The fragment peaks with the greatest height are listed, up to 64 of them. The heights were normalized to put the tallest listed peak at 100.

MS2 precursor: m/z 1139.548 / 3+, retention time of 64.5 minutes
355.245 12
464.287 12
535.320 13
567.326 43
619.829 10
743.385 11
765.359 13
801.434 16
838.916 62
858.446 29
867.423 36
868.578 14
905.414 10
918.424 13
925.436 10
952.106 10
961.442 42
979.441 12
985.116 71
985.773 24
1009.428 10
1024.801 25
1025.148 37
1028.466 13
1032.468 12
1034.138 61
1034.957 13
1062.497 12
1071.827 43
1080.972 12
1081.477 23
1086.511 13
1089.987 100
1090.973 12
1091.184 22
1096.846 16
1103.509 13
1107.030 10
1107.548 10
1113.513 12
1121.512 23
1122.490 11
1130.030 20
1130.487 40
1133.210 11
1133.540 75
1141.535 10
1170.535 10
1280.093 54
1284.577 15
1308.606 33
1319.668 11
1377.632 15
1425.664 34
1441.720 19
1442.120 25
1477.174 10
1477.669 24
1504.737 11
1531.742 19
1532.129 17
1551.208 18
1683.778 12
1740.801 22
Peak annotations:
  355.245 b3
  464.287 y4
  535.320 y5
  567.326 b5
  619.829 b11^2
  838.916 b15^2
  858.446 y7
  1032.468 y17-18^2
  1081.477 y18-17^2
  1089.987 y18^2
  1133.540 prec-18^3
  1280.093 b22^2
  1308.606 y22-18^2
  1425.664 y24^2
  1477.174 b25^2
  1477.669 b25^2 isotope
  1740.801 y14
Call: VVRPDSELGERPPEDNQSFQYDH[Carbamidomethyl]EAFLGK (prob. 0.25) or VVRPDSELGERPPEDNQSFQYDHE[Carbamidomethyl]AFLGK (prob. 0.10)
Positional isomers that this scan does not fully resolve.
Precursor neutral mass: 3415.622 Da

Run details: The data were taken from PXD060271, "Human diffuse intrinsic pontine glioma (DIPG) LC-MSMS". Taxonomy: Homo sapiens. Sample details: material: cells; extract: anti-Flag immunoprecipitation. The peptides result from digestion with trypsin. Run on Q Exactive HF, fragmented with HCD.